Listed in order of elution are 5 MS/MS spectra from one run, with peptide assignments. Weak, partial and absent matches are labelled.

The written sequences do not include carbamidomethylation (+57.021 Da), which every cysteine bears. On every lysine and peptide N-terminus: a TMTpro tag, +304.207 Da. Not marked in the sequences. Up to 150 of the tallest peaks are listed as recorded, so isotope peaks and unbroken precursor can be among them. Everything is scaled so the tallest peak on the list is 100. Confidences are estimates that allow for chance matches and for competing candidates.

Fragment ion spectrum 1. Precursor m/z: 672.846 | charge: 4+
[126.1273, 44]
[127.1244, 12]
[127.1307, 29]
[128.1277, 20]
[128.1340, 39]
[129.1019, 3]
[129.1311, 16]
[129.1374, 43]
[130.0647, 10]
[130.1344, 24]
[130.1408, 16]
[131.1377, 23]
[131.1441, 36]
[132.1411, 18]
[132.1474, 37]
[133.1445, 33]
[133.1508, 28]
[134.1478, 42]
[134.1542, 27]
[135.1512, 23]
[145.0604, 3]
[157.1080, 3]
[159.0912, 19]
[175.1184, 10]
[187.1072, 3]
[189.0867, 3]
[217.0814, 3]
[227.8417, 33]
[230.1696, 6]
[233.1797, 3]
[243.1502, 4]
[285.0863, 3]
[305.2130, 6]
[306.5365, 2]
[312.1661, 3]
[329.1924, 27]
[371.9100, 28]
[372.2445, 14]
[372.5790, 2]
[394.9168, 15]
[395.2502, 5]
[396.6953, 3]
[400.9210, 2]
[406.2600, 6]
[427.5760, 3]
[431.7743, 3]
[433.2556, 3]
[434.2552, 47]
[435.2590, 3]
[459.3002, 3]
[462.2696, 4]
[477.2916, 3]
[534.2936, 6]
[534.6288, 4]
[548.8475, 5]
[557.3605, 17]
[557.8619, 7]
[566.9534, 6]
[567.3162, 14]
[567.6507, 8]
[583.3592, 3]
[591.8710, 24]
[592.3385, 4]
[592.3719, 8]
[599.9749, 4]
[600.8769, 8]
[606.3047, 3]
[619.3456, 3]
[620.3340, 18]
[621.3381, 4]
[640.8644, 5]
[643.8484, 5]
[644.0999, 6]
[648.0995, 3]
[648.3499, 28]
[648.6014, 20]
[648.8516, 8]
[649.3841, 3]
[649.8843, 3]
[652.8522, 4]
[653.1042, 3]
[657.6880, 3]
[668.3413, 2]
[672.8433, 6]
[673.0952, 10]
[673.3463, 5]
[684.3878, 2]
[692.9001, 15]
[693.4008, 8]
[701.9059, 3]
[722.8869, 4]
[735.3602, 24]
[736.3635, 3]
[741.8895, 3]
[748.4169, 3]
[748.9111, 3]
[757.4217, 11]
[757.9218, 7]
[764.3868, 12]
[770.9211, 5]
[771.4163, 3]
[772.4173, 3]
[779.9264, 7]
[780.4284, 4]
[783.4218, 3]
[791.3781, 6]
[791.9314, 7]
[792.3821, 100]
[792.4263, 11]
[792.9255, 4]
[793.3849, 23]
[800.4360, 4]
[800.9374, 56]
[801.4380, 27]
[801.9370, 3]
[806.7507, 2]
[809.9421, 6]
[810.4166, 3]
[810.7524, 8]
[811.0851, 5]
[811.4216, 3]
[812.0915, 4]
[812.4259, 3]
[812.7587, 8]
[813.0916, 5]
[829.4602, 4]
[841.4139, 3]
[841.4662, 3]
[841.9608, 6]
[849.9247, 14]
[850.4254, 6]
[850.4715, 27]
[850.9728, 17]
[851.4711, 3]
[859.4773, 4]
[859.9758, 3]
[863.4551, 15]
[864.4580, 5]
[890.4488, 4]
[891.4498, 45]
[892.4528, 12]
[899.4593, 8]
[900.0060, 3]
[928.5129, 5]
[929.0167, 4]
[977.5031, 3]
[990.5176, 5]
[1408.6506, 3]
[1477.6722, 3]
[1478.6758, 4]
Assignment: EWN(deam)GVVS(ph)ESDSPVKRPGR
Estimated probability: 0.90
Chemical formula: C101[13C]14H185N28[15N]4O39P
Calculated mass: 2687.3565 Da
Cleavages seen: 13 of 17
Order taken from the database: S7-E8, S9-D10, P12-V13, P16-G17
Identified fragments: 175.1184 y1, 329.1924 y3, 243.1502 y4^2, 459.3002 y5^2, 306.5365 y5^3, 557.3605 y7^2, 371.9100 y7^3, 600.8769 y8^2, 400.9210 y8^3, 701.9059 y10^2, 849.9247 y12^2, 566.9534 y12^3, 899.4593 y13^2, 599.9749 y13^3, 977.5031 y15^2, 434.2552 b1, 620.3340 b2, 735.3602 b3, 792.3821 b4, 891.4498 b5, 990.5176 b6, 157.1080 y1-H2O, 312.1661 y3-NH3, 548.8475 y7-NH3^2, 591.8710 y8-H2O^2, 649.3841 y9-H2O^2, 692.9001 y10-H2O^2, 757.4217 y11-H2O^2, 800.9374 y12-H3PO4^2, 841.4139 y12-NH3^2, 850.4715 y13-H3PO4^2, 890.4488 y13-H2O^2, 900.0060 y14-H3PO4^2, 928.5129 y15-H3PO4^2, 1477.6722 b11-H3PO4, 406.2600 a1, 592.3385 a2, 764.3868 a4, 863.4551 a5, 648.3499 parent-H3PO4^4, 668.3413 parent-H2O^4, 672.8433 parent^4, 189.0867 int ES-CO, 217.0814 int ES, 159.0912 imm. W, 305.2130 whole tag, 126.1273 tag reporter, 127.1244 tag reporter, 127.1307 tag reporter, 128.1277 tag reporter, 128.1340 tag reporter, 129.1311 tag reporter, 129.1374 tag reporter, 130.1344 tag reporter, 130.1408 tag reporter, 131.1377 tag reporter, 131.1441 tag reporter, 132.1411 tag reporter, 132.1474 tag reporter, 133.1445 tag reporter, 133.1508 tag reporter, 134.1478 tag reporter, 134.1542 tag reporter, 135.1512 tag reporter, 372.2445 y7^3 isotope, 372.5790 y7^3 2nd isotope, 435.2590 b1 isotope, 557.8619 y7^2 isotope, 592.3719 y8-H2O^2 isotope, 621.3381 b2 isotope, 648.6014 parent-H3PO4^4 isotope, 648.8516 parent-H3PO4^4 2nd isotope, 649.8843 y9-H2O^2 isotope, 673.0952 parent^4 isotope, 673.3463 parent^4 2nd isotope, 693.4008 y10-H2O^2 isotope, 736.3635 b3 isotope, 757.9218 y11-H2O^2 isotope, 793.3849 b4 isotope, 801.4380 y12-H3PO4^2 isotope, 801.9370 y12-H3PO4^2 2nd isotope, 850.4254 y12^2 isotope, 850.9728 y13-H3PO4^2 isotope, 851.4711 y13-H3PO4^2 2nd isotope, 864.4580 a5 isotope, 892.4528 b5 isotope, 929.0167 y15-H3PO4^2 isotope, 1478.6758 b11-H3PO4 isotope

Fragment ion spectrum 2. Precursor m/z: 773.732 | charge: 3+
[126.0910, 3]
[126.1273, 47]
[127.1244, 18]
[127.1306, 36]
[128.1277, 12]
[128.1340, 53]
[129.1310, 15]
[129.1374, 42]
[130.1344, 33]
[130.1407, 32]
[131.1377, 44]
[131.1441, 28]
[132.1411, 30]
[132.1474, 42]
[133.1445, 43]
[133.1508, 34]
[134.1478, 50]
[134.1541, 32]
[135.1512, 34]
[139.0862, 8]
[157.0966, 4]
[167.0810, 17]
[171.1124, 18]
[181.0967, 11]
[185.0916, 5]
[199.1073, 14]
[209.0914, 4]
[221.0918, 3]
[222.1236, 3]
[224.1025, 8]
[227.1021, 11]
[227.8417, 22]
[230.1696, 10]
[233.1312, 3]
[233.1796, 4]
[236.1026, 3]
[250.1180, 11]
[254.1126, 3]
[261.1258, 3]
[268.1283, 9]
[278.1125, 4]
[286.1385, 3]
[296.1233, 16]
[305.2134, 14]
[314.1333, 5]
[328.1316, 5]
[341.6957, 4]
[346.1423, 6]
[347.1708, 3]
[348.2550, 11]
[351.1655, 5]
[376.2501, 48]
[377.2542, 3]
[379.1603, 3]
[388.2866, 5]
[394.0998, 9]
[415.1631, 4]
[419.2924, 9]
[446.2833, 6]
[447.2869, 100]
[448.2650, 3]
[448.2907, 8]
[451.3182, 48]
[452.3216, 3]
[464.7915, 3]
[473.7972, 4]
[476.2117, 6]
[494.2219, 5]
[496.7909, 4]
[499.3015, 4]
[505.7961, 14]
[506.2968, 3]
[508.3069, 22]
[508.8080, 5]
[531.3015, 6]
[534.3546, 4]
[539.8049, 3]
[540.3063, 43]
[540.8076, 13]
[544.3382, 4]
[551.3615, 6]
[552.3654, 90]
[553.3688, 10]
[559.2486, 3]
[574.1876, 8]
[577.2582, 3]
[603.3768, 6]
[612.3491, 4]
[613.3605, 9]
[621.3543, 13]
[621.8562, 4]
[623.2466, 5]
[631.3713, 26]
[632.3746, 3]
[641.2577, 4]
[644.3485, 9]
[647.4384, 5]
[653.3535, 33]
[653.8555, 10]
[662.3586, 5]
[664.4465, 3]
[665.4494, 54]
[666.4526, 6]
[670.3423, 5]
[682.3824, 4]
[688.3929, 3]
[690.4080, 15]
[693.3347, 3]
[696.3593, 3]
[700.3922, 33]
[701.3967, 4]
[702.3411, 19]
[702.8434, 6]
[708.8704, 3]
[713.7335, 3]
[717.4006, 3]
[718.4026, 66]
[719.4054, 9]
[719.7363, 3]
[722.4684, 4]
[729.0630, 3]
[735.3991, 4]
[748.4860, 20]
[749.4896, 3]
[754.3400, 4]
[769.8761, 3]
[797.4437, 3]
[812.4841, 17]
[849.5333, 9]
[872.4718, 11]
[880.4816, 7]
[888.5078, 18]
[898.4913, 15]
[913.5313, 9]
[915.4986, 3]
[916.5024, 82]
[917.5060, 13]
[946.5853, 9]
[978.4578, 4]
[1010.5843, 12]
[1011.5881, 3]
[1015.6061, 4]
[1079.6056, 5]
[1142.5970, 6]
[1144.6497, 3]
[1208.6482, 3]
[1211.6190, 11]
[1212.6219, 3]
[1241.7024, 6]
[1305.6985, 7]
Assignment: AAPSSPTPES(ph)PTM(ox)LTK
Estimated probability: 0.99
Chemical formula: C85[13C]14H166N19[15N]4O35PS
Calculated mass: 2318.1726 Da
Cleavages seen: 13 of 15
Order taken from the database: P6-T7, P8-E9
Identified fragments: 451.3182 y1, 552.3654 y2, 665.4494 y3, 812.4841 y4, 913.5313 y5, 1010.5843 y6, 505.7961 y6^2, 702.3411 y9^2, 376.2501 b1, 447.2869 b2, 544.3382 b3, 631.3713 b4, 718.4026 b5, 916.5024 b7, 1142.5970 b9, 534.3546 y2-H2O, 647.4384 y3-H2O, 748.4860 y4-CH4SO, 849.5333 y5-CH4SO, 448.2650 y5-H2O^2, 946.5853 y6-CH4SO, 473.7972 y6-CH4SO^2, 496.7909 y6-H2O^2, 1079.6056 y7-H3PO4, 540.3063 y7-H3PO4^2, 1208.6482 y8-H3PO4, 1305.6985 y9-H3PO4, 653.3535 y9-H3PO4^2, 670.3423 y9-CH4SO^2, 693.3347 y9-H2O^2, 613.3605 b4-H2O, 700.3922 b5-H2O, 797.4437 b6-H2O, 898.4913 b7-H2O, 1211.6190 b10-H3PO4, 348.2550 a1, 419.2924 a2, 603.3768 a4, 690.4080 a5, 888.5078 a7, 157.0966 int PS-CO, 167.0810 int PS-H2O, 171.1124 int PT-CO, 181.0967 int PT-H2O, 185.0916 int PS, 199.1073 int PT, 209.0914 int PE-H2O, 227.1021 int PE, 233.1312 int M(ox)L-CO, 261.1258 int M(ox)L, 268.1283 int SPT-H2O, 286.1385 int SPT, 328.1316 int PTM(ox)-H2O, 346.1423 int PTM(ox), 394.0998 int PES(ph), 305.2134 whole tag, 126.1273 tag reporter, 127.1244 tag reporter, 127.1306 tag reporter, 128.1277 tag reporter, 128.1340 tag reporter, 129.1310 tag reporter, 129.1374 tag reporter, 130.1344 tag reporter, 130.1407 tag reporter, 131.1377 tag reporter, 131.1441 tag reporter, 132.1411 tag reporter, 132.1474 tag reporter, 133.1445 tag reporter, 133.1508 tag reporter, 134.1478 tag reporter, 134.1541 tag reporter, 135.1512 tag reporter, 377.2542 b1 isotope, 448.2907 b2 isotope, 452.3216 y1 isotope, 506.2968 y6^2 isotope, 540.8076 y7-H3PO4^2 isotope, 553.3688 y2 isotope, 632.3746 b4 isotope, 653.8555 y9-H3PO4^2 isotope, 666.4526 y3 isotope, 701.3967 b5-H2O isotope, 702.8434 y9^2 isotope, 719.4054 b5 isotope, 749.4896 y4-CH4SO isotope, 917.5060 b7 isotope, 1011.5881 y6 isotope, 1212.6219 b10-H3PO4 isotope

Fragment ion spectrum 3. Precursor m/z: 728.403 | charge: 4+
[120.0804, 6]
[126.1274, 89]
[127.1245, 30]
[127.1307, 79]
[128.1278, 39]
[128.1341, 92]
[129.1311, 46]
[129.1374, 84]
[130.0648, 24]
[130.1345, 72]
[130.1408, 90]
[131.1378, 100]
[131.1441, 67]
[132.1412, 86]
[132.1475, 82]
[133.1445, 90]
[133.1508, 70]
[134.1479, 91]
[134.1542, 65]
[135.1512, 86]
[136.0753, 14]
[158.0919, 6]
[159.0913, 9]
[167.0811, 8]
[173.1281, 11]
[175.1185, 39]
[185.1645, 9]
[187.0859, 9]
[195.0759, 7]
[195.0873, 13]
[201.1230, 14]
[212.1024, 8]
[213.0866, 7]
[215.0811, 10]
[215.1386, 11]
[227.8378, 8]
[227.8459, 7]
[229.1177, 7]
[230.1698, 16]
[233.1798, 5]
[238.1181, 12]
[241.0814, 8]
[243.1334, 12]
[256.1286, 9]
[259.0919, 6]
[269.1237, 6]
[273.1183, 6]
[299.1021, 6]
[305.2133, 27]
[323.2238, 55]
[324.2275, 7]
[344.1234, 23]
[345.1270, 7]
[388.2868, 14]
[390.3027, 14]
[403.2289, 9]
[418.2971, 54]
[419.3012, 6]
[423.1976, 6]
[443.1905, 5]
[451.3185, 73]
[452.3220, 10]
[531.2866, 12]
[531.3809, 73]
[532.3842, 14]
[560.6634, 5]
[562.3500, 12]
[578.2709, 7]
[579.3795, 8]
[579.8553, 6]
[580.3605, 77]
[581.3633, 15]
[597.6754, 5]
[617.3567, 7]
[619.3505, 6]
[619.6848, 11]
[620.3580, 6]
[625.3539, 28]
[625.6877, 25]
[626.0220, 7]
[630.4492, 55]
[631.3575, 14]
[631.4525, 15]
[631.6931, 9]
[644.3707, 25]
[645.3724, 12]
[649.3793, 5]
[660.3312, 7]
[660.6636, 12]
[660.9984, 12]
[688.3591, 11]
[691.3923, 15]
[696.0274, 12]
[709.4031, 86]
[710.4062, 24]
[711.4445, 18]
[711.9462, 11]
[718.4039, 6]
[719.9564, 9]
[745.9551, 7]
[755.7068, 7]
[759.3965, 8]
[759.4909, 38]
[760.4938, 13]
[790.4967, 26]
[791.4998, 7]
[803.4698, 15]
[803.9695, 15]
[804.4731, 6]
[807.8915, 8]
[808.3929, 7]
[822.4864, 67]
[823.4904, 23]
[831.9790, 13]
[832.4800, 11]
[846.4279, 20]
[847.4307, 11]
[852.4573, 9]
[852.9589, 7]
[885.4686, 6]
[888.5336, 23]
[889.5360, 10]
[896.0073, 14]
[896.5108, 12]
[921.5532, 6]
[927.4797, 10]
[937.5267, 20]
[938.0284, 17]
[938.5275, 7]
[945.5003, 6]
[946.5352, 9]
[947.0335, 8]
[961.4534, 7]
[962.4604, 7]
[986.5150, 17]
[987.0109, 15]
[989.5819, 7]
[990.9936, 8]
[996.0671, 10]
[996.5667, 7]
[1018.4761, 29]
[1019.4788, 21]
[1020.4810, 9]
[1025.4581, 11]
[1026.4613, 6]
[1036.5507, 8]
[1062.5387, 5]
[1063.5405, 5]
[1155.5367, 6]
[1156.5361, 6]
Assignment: IIVEETKS(ph)N(deam)GQTVIEEK
Estimated probability: 0.90
Chemical formula: C106[13C]21H216N23[15N]6O44P
Calculated mass: 2909.5820 Da
Cleavages seen: 13 of 16
Order taken from the database: S8-N9, G10-T12
Identified fragments: 451.3185 y1, 580.3605 y2, 709.4031 y3, 822.4864 y4, 921.5532 y5, 418.2971 b1, 531.3809 b2, 630.4492 b3, 759.4909 b4, 888.5336 b5, 989.5819 b6, 711.4445 b7^2, 852.4573 b9^2, 562.3500 y2-H2O, 691.3923 y3-H2O, 804.4731 y4-H2O, 745.9551 b8-H3PO4^2, 803.4698 b9-H3PO4^2, 831.9790 b10-H3PO4^2, 896.0073 b11-H3PO4^2, 946.5352 b12-H3PO4^2, 986.5150 b12-H2O^2, 996.0671 b13-H3PO4^2, 390.3027 a1, 173.1281 int TV-CO, 201.1230 int TV, 215.1386 int IE-CO, 229.1177 int VE, 241.0814 int EE-H2O, 243.1334 int IE, 259.0919 int EE, 305.2133 whole tag, 126.1274 tag reporter, 127.1245 tag reporter, 127.1307 tag reporter, 128.1278 tag reporter, 128.1341 tag reporter, 129.1311 tag reporter, 129.1374 tag reporter, 130.1345 tag reporter, 130.1408 tag reporter, 131.1378 tag reporter, 131.1441 tag reporter, 132.1412 tag reporter, 132.1475 tag reporter, 133.1445 tag reporter, 133.1508 tag reporter, 134.1479 tag reporter, 134.1542 tag reporter, 135.1512 tag reporter, 419.3012 b1 isotope, 452.3220 y1 isotope, 532.3842 b2 isotope, 581.3633 y2 isotope, 631.4525 b3 isotope, 710.4062 y3 isotope, 711.9462 b7^2 isotope, 760.4938 b4 isotope, 803.9695 b9-H3PO4^2 isotope, 823.4904 y4 isotope, 832.4800 b10-H3PO4^2 isotope, 852.9589 b9^2 isotope, 889.5360 b5 isotope, 896.5108 b11-H3PO4^2 isotope, 947.0335 b12-H3PO4^2 isotope, 987.0109 b12-H2O^2 isotope, 996.5667 b13-H3PO4^2 isotope

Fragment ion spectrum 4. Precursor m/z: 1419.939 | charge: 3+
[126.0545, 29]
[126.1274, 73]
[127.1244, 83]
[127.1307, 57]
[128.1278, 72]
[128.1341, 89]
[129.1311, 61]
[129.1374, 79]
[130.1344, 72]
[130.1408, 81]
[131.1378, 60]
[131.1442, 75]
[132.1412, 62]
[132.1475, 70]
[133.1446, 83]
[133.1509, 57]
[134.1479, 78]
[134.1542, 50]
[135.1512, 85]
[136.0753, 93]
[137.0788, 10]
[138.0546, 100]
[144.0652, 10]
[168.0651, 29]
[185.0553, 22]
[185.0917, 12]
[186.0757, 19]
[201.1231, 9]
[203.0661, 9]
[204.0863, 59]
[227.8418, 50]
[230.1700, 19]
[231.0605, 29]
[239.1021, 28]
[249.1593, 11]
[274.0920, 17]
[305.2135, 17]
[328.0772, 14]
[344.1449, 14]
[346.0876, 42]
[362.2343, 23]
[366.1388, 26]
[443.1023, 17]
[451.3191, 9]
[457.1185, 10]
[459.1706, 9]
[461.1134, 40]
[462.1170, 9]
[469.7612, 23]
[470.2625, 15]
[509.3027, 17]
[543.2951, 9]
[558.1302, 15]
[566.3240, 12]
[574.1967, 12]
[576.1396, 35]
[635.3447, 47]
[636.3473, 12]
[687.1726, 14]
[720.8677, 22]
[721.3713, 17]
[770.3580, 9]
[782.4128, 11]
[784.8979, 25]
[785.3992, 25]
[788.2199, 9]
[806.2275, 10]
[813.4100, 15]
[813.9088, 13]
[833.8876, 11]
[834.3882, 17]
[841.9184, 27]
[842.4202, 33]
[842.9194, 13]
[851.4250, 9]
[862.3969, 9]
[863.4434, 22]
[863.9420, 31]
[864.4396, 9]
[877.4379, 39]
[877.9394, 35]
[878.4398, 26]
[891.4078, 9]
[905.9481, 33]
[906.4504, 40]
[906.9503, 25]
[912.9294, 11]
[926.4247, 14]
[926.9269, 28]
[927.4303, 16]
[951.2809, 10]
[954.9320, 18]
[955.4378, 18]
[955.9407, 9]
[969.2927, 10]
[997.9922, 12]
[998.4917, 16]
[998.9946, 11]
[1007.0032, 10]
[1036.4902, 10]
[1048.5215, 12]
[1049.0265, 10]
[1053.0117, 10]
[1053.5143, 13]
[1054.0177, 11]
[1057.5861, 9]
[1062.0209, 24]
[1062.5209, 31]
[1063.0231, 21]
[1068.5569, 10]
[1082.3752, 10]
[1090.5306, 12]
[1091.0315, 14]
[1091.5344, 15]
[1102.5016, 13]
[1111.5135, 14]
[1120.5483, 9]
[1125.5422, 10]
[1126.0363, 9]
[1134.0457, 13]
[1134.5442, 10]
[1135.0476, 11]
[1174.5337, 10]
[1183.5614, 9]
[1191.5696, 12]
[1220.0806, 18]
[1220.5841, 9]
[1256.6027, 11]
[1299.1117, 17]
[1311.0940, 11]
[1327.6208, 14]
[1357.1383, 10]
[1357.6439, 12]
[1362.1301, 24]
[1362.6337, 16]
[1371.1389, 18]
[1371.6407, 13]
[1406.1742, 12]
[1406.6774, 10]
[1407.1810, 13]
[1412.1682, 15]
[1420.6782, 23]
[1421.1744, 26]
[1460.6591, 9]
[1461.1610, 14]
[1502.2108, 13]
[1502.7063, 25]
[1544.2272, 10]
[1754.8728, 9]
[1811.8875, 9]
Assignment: GFGS(ph)FRFPSGNQGGAGPSQGSGGGTGGSVYTEDNDDDLYG isolated at M+2
Estimated probability: 0.55
Next best: GFGS(ph)FRFPSGNQGGAGPSQGSGGGTGGSVYTEDN(deam)DDDLYG isolated at M+1, probability 0.20; GFGS(ph)FRFPSGNQGGAGPSQ(deam)GSGGGTGGSVYTEDNDDDLYG isolated at M+1, probability 0.15
Identified fragments for the first candidate: 239.1021 y2, 362.2343 b1, 509.3027 b2, 566.3240 b3, 1036.4902 b6, 1183.5614 b7, 833.8876 b12^2, 862.3969 b13^2, 926.4247 b15^2, 954.9320 b16^2, 635.3447 b4-H3PO4, 782.4128 b5-H3PO4, 469.7612 b6-H3PO4^2, 543.2951 b7-H3PO4^2, 720.8677 b11-H3PO4^2, 784.8979 b12-H3PO4^2, 813.4100 b13-H3PO4^2, 841.9184 b14-H3PO4^2, 877.4379 b15-H3PO4^2, 905.9481 b16-H3PO4^2, 997.9922 b18-H3PO4^2, 1062.0209 b19-H3PO4^2, 1102.5016 b19-NH3^2, 1090.5306 b20-H3PO4^2, 1134.0457 b21-H3PO4^2, 1460.6591 b29-NH3^2, 344.1449 int DDL, 346.0876 int DDD, 459.1706 int DDDL, 136.0753 imm. Y, 305.2135 whole tag, 126.1274 tag reporter, 127.1244 tag reporter, 127.1307 tag reporter, 128.1278 tag reporter, 128.1341 tag reporter, 129.1311 tag reporter, 129.1374 tag reporter, 130.1344 tag reporter, 130.1408 tag reporter, 131.1378 tag reporter, 131.1442 tag reporter, 132.1412 tag reporter, 132.1475 tag reporter, 133.1446 tag reporter, 133.1509 tag reporter, 134.1479 tag reporter, 134.1542 tag reporter, 135.1512 tag reporter, 137.0788 imm. Y isotope, 470.2625 b6-H3PO4^2 isotope, 636.3473 b4-H3PO4 isotope, 721.3713 b11-H3PO4^2 isotope, 785.3992 b12-H3PO4^2 isotope, 813.9088 b13-H3PO4^2 isotope, 834.3882 b12^2 isotope, 842.4202 b14-H3PO4^2 isotope, 842.9194 b14-H3PO4^2 2nd isotope, 877.9394 b15-H3PO4^2 isotope, 878.4398 b15-H3PO4^2 2nd isotope, 906.4504 b16-H3PO4^2 isotope, 906.9503 b16-H3PO4^2 2nd isotope, 926.9269 b15^2 isotope, 927.4303 b15^2 2nd isotope, 955.4378 b16^2 isotope, 955.9407 b16^2 2nd isotope, 998.4917 b18-H3PO4^2 isotope, 998.9946 b18-H3PO4^2 2nd isotope, 1062.5209 b19-H3PO4^2 isotope, 1063.0231 b19-H3PO4^2 2nd isotope, 1091.0315 b20-H3PO4^2 isotope, 1091.5344 b20-H3PO4^2 2nd isotope, 1134.5442 b21-H3PO4^2 isotope, 1135.0476 b21-H3PO4^2 2nd isotope, 1461.1610 b29-NH3^2 isotope

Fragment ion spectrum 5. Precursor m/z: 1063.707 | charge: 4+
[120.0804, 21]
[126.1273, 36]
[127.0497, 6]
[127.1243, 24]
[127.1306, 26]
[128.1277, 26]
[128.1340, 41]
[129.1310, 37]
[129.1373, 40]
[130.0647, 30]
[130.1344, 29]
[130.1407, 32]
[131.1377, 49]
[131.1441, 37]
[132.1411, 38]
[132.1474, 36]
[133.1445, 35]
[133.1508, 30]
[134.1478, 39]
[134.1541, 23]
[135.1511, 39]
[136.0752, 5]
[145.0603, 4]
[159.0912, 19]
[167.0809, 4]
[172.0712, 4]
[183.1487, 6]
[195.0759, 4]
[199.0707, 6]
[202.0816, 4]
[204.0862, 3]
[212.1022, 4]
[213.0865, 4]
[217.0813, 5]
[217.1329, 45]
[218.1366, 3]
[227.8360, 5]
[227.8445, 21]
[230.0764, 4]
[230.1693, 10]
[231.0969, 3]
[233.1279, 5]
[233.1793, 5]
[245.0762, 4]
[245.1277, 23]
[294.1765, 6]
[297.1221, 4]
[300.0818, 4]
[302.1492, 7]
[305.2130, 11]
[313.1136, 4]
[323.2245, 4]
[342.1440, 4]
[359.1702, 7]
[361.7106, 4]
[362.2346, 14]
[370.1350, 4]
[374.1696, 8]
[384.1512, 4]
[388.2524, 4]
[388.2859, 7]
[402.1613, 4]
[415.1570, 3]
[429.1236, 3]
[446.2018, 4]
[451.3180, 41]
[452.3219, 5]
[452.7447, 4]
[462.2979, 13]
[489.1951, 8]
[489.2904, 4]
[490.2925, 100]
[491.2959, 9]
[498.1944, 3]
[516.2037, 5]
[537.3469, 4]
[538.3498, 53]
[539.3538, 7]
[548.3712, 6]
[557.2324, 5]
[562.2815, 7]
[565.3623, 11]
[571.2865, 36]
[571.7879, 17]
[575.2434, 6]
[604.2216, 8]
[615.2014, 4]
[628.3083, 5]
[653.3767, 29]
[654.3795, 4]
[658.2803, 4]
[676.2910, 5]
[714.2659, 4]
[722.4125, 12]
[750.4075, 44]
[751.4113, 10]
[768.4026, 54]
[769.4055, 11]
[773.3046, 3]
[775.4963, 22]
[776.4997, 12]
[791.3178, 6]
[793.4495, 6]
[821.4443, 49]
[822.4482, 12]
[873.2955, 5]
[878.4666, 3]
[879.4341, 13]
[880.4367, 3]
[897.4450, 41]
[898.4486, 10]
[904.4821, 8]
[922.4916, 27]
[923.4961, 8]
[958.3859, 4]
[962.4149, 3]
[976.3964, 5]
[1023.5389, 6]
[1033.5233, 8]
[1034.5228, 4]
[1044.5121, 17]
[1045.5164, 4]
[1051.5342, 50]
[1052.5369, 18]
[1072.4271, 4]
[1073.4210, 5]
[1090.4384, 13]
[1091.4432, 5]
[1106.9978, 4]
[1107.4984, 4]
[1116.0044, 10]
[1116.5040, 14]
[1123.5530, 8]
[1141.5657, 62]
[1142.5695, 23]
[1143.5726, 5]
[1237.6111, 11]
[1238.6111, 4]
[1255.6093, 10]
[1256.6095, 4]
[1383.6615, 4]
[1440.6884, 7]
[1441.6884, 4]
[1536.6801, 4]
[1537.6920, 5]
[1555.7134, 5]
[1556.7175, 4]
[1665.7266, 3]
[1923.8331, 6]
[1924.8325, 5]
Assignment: GQPYATEWSDDESGNPFGGS(ph)ETN(deam)GGANPFEDDSK
Estimated probability: 0.70
Next best: GQPYATEWS(ph)DDESGNPFGGSETNGGANPFEDDSK isolated at M+1, probability 0.10
Identified fragments for the first candidate: 451.3180 y1, 538.3498 y2, 653.3767 y3, 768.4026 y4, 897.4450 y5, 1044.5121 y6, 1141.5657 y7, 571.2865 y7^2, 1255.6093 y8, 628.3083 y8^2, 1383.6615 y10, 1440.6884 y11, 1555.7134 y12, 362.2346 b1, 490.2925 b2, 750.4075 b4, 821.4443 b5, 922.4916 b6, 1051.5342 b7, 1237.6111 b8, 879.4341 y5-H2O, 1123.5530 y7-H2O, 562.2815 y7-H2O^2, 1106.9978 y19-H3PO4^2, 904.4821 b6-H2O, 1033.5233 b7-H2O, 1536.6801 b11-H2O, 1665.7266 b12-H2O, 1923.8331 b15-H2O, 462.2979 a2, 722.4125 a4, 793.4495 a5, 1023.5389 a7, 127.0497 int SG-H2O, 145.0603 int SG, 172.0712 int GN, 199.0707 int ES-H2O, 212.1022 int NP, 213.0865 int TE-H2O, 217.0813 int ES, 217.1329 int PF-CO, 230.0764 int N(deam)GG, 231.0969 int TE, 245.0762 int DE, 245.1277 int PF, 302.1492 int PFG, 359.1702 int NPF, 374.1696 int PFE, 489.1951 int PFED, 604.2216 int PFEDD, 120.0804 imm. F, 136.0752 imm. Y, 159.0912 imm. W, 305.2130 whole tag, 126.1273 tag reporter, 127.1243 tag reporter, 127.1306 tag reporter, 128.1277 tag reporter, 128.1340 tag reporter, 129.1310 tag reporter, 129.1373 tag reporter, 130.1344 tag reporter, 130.1407 tag reporter, 131.1377 tag reporter, 131.1441 tag reporter, 132.1411 tag reporter, 132.1474 tag reporter, 133.1445 tag reporter, 133.1508 tag reporter, 134.1478 tag reporter, 134.1541 tag reporter, 135.1511 tag reporter, 218.1366 int PF-CO isotope, 452.3219 y1 isotope, 491.2959 b2 isotope, 539.3538 y2 isotope, 571.7879 y7^2 isotope, 654.3795 y3 isotope, 751.4113 b4 isotope, 769.4055 y4 isotope, 822.4482 b5 isotope, 880.4367 y5-H2O isotope, 898.4486 y5 isotope, 923.4961 b6 isotope, 1034.5228 b7-H2O isotope, 1045.5164 y6 isotope, 1052.5369 b7 isotope, 1107.4984 y19-H3PO4^2 isotope, 1142.5695 y7 isotope, 1143.5726 y7 2nd isotope, 1238.6111 b8 isotope, 1256.6095 y8 isotope, 1441.6884 y11 isotope, 1537.6920 b11-H2O isotope, 1556.7175 y12 isotope, 1924.8325 b15-H2O isotope

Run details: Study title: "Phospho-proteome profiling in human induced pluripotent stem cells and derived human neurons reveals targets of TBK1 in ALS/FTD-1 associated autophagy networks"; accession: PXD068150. The analysed material came from Homo sapiens. The sample: method: TMTpro 18-plex, Orbitrap HCD MS2. Protease used: trypsin. Precursors were fragmented using HCD.